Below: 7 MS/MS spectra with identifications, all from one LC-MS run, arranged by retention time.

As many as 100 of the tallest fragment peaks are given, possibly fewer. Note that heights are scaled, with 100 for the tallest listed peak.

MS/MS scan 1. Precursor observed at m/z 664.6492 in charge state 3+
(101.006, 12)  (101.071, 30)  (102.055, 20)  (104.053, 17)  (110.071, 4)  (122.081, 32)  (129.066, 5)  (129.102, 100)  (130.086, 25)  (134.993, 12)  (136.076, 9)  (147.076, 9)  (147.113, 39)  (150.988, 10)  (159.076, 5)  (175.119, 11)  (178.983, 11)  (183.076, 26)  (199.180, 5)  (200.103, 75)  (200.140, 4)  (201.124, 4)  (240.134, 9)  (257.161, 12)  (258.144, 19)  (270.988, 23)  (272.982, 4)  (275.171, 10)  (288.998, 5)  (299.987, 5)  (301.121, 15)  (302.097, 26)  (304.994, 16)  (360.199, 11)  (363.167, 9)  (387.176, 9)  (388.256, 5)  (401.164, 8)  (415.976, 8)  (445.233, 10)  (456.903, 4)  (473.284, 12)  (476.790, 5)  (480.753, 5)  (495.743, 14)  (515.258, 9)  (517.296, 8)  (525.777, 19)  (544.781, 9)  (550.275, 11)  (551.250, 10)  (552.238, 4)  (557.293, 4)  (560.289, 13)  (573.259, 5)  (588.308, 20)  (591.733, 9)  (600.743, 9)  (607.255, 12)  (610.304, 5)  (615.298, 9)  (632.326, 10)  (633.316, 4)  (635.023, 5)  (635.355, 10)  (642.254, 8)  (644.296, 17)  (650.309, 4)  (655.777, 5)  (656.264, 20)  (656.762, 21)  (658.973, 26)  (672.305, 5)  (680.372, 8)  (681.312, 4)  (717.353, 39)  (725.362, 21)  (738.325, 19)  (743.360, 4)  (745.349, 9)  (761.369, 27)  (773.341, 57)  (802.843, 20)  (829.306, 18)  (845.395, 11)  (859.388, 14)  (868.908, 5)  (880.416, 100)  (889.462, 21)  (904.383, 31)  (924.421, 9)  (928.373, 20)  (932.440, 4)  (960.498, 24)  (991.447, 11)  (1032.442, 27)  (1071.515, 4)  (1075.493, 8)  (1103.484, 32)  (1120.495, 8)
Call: TRQEEEMQAKEDELQK - 0.99
Identified fragments:
| m/z | ion |
|---|---|
| 129.102 | y1-H2O+ |
| 773.341 | b6+ |
| 147.113 | y1+ |
| 1103.484 | b9+ |
| 904.383 | b7+ |
| 101.071 | Imm-Q |
| 1032.442 | b8+ |
| 761.369 | y6+ |
| 658.973 | precursor-NH3+++ |
| 130.086 | y1-NH3+ |
| 960.498 | y8+ |
| 889.462 | y7+ |
| 802.843 | b13++ |
| 102.055 | Imm-E |
| 738.325 | b12++ |
| 258.144 | y2-NH3+ |
| 104.053 | Imm-M |
| 644.296 | b5+ |
| 859.388 | b14++ |
| 257.161 | y2-H2O+ |
| 275.171 | y2+ |
| 445.233 | y7++ |
| 632.326 | y5+ |
| 745.349 | a6+ |
| 515.258 | b4+ |
| 544.781 | y9++ |
| 387.176 | b6++ |
| 615.298 | y5-NH3+ |
| 517.296 | y4+ |
| 610.304 | y10++ |
| 388.256 | y3+ |
| 480.753 | y8++ |
| 672.305 | b11-NH3++ |
| 552.238 | b9++ |
| 743.360 | y6-H2O+ |

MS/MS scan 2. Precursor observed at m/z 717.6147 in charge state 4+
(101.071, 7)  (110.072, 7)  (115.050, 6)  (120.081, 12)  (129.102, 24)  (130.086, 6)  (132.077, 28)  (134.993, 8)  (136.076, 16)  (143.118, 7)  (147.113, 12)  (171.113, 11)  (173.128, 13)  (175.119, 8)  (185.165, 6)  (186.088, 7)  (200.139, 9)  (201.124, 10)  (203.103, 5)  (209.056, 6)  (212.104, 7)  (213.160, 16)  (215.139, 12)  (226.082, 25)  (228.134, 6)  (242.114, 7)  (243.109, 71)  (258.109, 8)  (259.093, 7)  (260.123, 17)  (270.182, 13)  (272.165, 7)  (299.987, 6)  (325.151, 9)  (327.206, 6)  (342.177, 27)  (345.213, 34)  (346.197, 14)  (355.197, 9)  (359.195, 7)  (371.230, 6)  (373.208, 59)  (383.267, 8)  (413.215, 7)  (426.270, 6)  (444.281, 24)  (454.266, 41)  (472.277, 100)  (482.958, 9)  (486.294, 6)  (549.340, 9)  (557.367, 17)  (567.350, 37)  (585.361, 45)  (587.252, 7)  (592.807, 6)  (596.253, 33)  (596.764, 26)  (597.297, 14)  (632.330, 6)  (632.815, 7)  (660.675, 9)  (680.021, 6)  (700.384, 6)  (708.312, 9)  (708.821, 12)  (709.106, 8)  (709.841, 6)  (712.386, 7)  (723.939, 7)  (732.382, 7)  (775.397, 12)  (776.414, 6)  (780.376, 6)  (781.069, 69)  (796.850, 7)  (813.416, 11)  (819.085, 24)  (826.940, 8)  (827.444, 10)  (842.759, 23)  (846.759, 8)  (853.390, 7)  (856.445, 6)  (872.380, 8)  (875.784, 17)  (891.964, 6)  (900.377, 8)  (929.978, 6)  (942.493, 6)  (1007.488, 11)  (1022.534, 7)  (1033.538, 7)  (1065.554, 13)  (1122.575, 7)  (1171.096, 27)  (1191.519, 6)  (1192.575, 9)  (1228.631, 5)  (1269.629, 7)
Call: NQVANPNSAIFGGARPREEVVQKEQE - 0.90
Identified fragments:
| m/z | ion |
|---|---|
| 243.109 | b2+ |
| 781.069 | y21+++ |
| 342.177 | b3+ |
| 1171.096 | y21++ |
| 226.082 | b2-NH3+ |
| 819.085 | y22+++ |
| 842.759 | y23+++ |
| 875.784 | y24+++ |
| 1065.554 | y19++ |
| 120.081 | Imm-F |
| 325.151 | b3-NH3+ |
| 258.109 | y2-H2O+ |
| 186.088 | GGA internal |
| 101.071 | Imm-Q |
| 1122.575 | y20++ |
| 259.093 | y2-NH3+ |
| 413.215 | b4+ |
| 327.206 | VVQ internal |
| 929.978 | y16++ |
| 856.445 | y15++ |

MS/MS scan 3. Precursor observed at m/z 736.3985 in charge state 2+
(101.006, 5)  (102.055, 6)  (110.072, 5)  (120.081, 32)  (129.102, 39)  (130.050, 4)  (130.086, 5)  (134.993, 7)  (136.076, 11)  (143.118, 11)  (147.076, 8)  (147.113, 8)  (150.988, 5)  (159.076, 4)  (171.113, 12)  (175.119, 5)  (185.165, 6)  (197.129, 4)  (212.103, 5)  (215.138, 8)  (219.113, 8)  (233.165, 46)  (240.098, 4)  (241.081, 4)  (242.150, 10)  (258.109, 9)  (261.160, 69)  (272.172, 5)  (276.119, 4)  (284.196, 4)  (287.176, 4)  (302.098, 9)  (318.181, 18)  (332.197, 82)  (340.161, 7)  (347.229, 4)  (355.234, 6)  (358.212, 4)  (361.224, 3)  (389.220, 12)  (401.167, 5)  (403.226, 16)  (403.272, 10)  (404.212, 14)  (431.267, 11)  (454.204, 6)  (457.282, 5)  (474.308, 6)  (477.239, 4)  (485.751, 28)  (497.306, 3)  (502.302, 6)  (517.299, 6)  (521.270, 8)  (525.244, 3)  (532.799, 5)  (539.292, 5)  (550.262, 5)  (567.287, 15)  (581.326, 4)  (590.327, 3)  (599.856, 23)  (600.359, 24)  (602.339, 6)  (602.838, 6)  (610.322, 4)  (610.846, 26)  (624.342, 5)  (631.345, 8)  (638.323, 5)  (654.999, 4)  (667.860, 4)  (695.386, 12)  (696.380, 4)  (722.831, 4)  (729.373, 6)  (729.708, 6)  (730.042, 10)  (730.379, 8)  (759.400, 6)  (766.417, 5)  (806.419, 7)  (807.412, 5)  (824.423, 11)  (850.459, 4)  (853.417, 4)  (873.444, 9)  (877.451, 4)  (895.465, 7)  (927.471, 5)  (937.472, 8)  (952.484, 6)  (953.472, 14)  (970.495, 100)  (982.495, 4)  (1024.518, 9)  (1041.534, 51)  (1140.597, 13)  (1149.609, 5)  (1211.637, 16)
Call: LFAVAPNQNLKEQ - 0.99
Identified fragments:
| m/z | ion |
|---|---|
| 970.495 | y8+ |
| 332.197 | b3+ |
| 261.160 | b2+ |
| 1041.534 | y9+ |
| 233.165 | a2+ |
| 120.081 | Imm-F |
| 485.751 | y8++ |
| 318.181 | FAV internal |
| 1211.637 | y11+ |
| 567.287 | PNQNL internal |
| 953.472 | y8-NH3+ |
| 404.212 | y3+ |
| 1140.597 | y10+ |
| 695.386 | b7-H2O+ |
| 171.113 | AV internal |
| 389.220 | FAVA internal |
| 431.267 | b4+ |
| 824.423 | b8-NH3+ |
| 143.118 | AV-CO internal |
| 242.150 | AVA internal |
| 403.272 | a4+ |
| 873.444 | y7+ |
| 258.109 | y2-H2O+ |
| 521.270 | y9++ |
| 219.113 | FA internal |
| 147.076 | y1+ |
| 631.345 | y5+ |
| 340.161 | PNQ internal |
| 502.302 | b5+ |
| 474.308 | a5+ |
| 952.484 | y8-H2O+ |
| 454.204 | PNQN internal |
| 517.299 | y4+ |
| 759.400 | y6+ |
| 102.055 | Imm-E |
| 212.103 | PN internal |
| 276.119 | y2+ |
| 130.050 | y1-NH3+ |
| 477.239 | y8-NH3++ |
| 590.327 | b11-NH3++ |

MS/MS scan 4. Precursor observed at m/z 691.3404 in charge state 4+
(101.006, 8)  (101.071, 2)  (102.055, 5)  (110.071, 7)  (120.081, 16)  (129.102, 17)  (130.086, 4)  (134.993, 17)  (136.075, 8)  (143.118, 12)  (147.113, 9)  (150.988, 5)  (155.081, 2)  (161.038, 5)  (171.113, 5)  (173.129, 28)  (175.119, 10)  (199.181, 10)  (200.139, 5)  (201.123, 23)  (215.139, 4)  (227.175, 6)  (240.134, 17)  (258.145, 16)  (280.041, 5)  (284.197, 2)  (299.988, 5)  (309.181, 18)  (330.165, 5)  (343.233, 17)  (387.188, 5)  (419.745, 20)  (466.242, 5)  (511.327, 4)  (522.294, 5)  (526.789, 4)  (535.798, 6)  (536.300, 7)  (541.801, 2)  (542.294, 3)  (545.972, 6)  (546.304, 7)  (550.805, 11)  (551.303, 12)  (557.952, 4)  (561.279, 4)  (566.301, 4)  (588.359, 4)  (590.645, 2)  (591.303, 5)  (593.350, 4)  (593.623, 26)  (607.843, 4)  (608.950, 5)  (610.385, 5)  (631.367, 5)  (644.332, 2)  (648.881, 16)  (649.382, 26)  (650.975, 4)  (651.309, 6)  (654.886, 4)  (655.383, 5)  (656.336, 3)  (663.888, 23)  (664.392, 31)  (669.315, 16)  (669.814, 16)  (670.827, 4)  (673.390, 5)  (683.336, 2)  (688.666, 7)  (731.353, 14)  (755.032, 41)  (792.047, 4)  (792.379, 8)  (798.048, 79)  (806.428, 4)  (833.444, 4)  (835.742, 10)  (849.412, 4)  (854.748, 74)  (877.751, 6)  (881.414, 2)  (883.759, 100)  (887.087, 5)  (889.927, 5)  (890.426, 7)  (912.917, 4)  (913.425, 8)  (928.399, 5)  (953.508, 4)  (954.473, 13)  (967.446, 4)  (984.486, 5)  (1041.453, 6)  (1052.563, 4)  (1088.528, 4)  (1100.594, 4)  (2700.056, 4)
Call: ISGIEAQLGDVRADSERQNQEYQR - 0.99
Identified fragments:
| m/z | ion |
|---|---|
| 883.759 | y23+++ |
| 798.048 | y20+++ |
| 854.748 | y22+++ |
| 755.032 | y19+++ |
| 173.129 | a2+ |
| 593.623 | y14+++ |
| 201.123 | b2+ |
| 240.134 | b3-H2O+ |
| 669.814 | y10++ isotope |
| 669.315 | y10++ |
| 258.145 | b3+ |
| 731.353 | y18+++ |
| 143.118 | GI-CO internal |
| 175.119 | y1+ |
| 835.742 | y21+++ |
| 136.075 | Imm-Y |
| 890.426 | y14++ isotope |
| 688.666 | y17+++ |
| 651.309 | y16+++ isotope |
| 171.113 | GI internal |
| 466.242 | y3+ |
| 889.927 | y14++ |
| 102.055 | Imm-E |
| 387.188 | SGIE internal |
| 967.446 | y16-NH3++ |
| 650.975 | y16+++ |
| 561.279 | y8++ |
| 101.071 | Imm-Q |
| 881.414 | y14-NH3++ |

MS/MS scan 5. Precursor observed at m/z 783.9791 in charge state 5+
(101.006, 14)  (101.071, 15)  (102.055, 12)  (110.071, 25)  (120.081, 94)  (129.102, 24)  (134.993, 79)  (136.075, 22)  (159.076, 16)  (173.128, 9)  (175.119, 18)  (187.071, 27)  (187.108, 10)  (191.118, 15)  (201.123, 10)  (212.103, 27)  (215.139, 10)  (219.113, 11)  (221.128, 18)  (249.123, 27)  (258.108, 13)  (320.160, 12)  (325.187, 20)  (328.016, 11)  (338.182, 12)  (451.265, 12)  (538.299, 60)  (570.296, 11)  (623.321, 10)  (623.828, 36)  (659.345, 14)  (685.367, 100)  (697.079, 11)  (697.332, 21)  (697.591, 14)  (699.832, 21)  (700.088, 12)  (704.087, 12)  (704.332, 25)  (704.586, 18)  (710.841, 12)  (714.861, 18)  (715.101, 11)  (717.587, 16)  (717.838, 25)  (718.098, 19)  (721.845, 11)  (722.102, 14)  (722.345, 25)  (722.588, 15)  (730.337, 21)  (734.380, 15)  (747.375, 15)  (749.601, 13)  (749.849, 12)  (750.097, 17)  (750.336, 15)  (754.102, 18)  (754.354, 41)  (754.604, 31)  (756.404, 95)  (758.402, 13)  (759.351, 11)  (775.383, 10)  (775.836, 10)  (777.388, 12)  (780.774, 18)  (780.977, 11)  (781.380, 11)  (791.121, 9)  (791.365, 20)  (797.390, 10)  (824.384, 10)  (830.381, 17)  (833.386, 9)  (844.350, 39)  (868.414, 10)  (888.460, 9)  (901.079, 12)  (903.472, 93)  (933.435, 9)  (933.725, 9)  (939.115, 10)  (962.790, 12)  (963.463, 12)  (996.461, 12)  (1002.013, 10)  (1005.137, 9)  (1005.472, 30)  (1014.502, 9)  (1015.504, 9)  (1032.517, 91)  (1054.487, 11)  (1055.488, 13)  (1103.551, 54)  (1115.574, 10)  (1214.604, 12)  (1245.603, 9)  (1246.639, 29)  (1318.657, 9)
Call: DAAQKTDTSHHDQDHPTFNKITPNLAEFAFSLYR - 0.90
Identified fragments:
| m/z | ion |
|---|---|
| 685.367 | y5+ |
| 756.404 | y6+ |
| 120.081 | Imm-F |
| 903.472 | y7+ |
| 1032.517 | y8+ |
| 538.299 | y4+ |
| 1103.551 | y9+ |
| 844.350 | b15++ |
| 1005.472 | b27+++ isotope |
| 212.103 | PN internal |
| 187.071 | b2+ |
| 249.123 | b5-NH3++ |
| 110.071 | Imm-H |
| 136.075 | Imm-Y |
| 730.337 | b7+ |
| 325.187 | PNL internal |
| 175.119 | y1+ |
| 830.381 | b22+++ |
| 159.076 | a2+ |
| 101.071 | Imm-Q |
| 191.118 | FA-CO internal |
| 258.108 | b3+ |
| 451.265 | y3+ |
| 102.055 | Imm-E |
| 338.182 | y2+ |
| 219.113 | FA internal |
| 201.123 | SL internal |
| 215.139 | IT internal |
| 173.128 | SL-CO internal |
| 1015.504 | y8-H2O+ isotope |
| 1014.502 | y8-H2O+ |
| 1005.137 | b27+++ |

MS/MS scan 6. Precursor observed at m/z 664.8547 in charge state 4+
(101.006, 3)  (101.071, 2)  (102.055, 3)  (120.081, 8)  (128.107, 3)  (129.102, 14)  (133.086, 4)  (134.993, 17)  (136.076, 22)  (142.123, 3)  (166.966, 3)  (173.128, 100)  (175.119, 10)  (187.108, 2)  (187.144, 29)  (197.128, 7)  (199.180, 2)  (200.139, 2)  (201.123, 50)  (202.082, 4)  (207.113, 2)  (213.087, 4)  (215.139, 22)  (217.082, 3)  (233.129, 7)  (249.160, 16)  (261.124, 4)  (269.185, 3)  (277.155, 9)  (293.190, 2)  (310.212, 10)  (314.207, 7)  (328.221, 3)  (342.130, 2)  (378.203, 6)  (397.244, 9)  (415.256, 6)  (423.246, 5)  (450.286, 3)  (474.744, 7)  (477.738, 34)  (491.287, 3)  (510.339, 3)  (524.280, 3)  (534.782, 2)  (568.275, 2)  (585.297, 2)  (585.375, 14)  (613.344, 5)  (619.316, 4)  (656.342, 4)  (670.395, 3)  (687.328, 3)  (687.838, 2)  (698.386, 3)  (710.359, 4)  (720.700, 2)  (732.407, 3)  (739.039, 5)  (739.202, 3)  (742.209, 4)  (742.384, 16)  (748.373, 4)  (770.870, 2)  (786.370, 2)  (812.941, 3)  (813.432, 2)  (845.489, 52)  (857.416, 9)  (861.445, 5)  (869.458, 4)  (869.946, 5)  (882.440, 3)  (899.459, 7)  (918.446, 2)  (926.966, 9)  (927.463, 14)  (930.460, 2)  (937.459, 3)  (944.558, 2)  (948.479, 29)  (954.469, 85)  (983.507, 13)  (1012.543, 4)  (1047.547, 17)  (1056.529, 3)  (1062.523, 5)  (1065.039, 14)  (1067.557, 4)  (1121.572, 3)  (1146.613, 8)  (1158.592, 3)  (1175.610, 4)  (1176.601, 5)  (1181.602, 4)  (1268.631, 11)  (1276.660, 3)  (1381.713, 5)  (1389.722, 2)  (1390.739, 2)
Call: SLLTLYLDNNKISNIPDEYFKR - 0.99
Identified fragments:
| m/z | ion |
|---|---|
| 173.128 | a2+ |
| 954.469 | y7+ |
| 201.123 | b2+ |
| 477.738 | y7++ |
| 187.144 | LT-CO internal |
| 136.076 | Imm-Y |
| 215.139 | LT internal |
| 742.384 | y5+ |
| 249.160 | LY-CO internal |
| 927.463 | y15++ isotope |
| 1065.039 | y17++ |
| 983.507 | y16++ |
| 1268.631 | y10+ |
| 310.212 | LLT-H2O internal |
| 175.119 | y1+ |
| 926.966 | y15++ |
| 857.416 | y6+ |
| 397.244 | b4-H2O+ |
| 277.155 | LY internal |
| 120.081 | Imm-F |
| 314.207 | b3+ |
| 197.128 | LT-H2O internal |
| 378.203 | TLY internal |
| 415.256 | b4+ |
| 1381.713 | y11+ |
| 613.344 | y4+ |
| 710.359 | y17+++ |
| 1067.557 | y8+ |
| 202.082 | SN internal |
| 869.458 | y14++ |
| 1181.602 | y9+ |
| 213.087 | PD internal |
| 1056.529 | y17-NH3++ |
| 1121.572 | y18++ |
| 450.286 | y3+ |
| 328.221 | LLT internal |
| 102.055 | Imm-E |
| 1276.660 | y21-NH3++ |
| 491.287 | LTLY internal |
| 918.446 | y15-NH3++ |
| 342.130 | PDE internal |
| 568.275 | EYFK internal |

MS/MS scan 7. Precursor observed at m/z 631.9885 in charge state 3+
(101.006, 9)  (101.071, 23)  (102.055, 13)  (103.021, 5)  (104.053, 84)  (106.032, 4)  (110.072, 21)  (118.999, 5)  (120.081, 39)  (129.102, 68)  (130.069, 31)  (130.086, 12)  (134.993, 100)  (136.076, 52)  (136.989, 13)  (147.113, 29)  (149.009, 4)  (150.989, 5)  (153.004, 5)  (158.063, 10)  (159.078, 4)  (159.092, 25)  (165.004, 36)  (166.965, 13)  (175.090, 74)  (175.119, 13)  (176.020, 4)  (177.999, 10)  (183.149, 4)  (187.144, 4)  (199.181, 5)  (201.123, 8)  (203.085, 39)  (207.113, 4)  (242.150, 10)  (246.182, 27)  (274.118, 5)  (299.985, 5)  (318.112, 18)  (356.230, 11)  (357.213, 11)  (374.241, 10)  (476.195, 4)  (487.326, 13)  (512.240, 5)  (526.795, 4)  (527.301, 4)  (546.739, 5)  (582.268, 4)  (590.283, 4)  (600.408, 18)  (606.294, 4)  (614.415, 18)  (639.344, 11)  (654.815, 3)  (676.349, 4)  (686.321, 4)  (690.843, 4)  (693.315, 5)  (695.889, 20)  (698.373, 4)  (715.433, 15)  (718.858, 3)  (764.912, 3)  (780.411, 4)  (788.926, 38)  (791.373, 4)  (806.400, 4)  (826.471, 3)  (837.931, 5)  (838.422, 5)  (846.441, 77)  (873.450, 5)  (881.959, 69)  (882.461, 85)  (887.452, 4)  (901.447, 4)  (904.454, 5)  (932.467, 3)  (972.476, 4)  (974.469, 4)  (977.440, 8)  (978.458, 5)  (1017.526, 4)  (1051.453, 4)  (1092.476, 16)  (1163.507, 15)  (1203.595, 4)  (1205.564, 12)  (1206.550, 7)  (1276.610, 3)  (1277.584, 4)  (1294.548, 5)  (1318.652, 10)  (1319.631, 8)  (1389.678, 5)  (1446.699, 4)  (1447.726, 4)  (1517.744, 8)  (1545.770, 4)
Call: MADWLRDYQDLLQVK - 0.99
Identified fragments:
| m/z | ion |
|---|---|
| 882.461 | y14++ isotope |
| 104.053 | Imm-M |
| 846.441 | y13++ |
| 175.090 | a2+ |
| 881.959 | y14++ |
| 129.102 | y1-H2O+ |
| 136.076 | Imm-Y |
| 203.085 | b2+ |
| 788.926 | y12++ |
| 147.113 | y1+ |
| 246.182 | y2+ |
| 159.092 | Imm-W |
| 101.071 | Imm-Q |
| 695.889 | y11++ |
| 600.408 | y5+ |
| 318.112 | b3+ |
| 715.433 | y6+ |
| 487.326 | y4+ |
| 130.086 | y1-NH3+ |
| 357.213 | y3-NH3+ |
| 639.344 | y10++ |
| 356.230 | y3-H2O+ |
| 242.150 | LQ internal |
| 374.241 | y3+ |
| 837.931 | y13-NH3++ |
| 873.450 | y14-NH3++ |
| 1294.548 | b10+ |
| 780.411 | y12-NH3++ |
| 826.471 | y7-NH3+ |

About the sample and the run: Biological source: Homo sapiens. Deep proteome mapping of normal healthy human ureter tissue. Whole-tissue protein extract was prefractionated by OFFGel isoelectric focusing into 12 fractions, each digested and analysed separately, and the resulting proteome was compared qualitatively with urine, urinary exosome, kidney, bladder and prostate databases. Recorded for this sample: run type: fraction series; material: ureter tissue; clinical group: healthy; extract: whole tissue protein extract, OFFGel isoelectric focusing prefractionation, tryptic digest; method: Q Exactive, 120 min reversed-phase gradient, DDA; fraction: OFFGel fraction 3. These are HCD spectra.